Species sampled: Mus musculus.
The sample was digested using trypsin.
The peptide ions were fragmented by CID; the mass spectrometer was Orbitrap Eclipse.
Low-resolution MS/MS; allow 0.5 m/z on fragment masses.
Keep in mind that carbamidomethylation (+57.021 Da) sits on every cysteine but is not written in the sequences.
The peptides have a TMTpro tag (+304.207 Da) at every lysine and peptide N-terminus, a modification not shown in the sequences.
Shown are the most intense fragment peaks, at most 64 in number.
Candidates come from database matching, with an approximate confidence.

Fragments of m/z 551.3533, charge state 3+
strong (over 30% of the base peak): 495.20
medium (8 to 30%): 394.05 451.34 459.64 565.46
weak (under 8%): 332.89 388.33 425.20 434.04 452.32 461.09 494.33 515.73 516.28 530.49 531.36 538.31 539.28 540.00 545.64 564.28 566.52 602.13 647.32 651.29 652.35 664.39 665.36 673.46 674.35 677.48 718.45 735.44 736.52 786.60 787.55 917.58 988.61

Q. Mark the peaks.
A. 394.05 b5(2+), 451.34 y1, 452.32 y1 iso1, 459.64 b6(2+), 495.20 b7(2+), 540.00 y7(2+), 565.46 y2, 566.52 y2 iso1, 647.32 y3-17, 664.39 y3, 665.36 y3 iso1, 673.46 b4, 674.35 b4 iso1, 735.44 y4, 736.52 y4 iso1, 786.60 b5, 787.55 b5 iso1, 917.58 b6, 988.61 b7

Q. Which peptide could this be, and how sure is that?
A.
1) VVAVIMAVNK: 99%

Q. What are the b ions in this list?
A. b4, b5, b6 and b7.

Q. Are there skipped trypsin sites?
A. None were missed.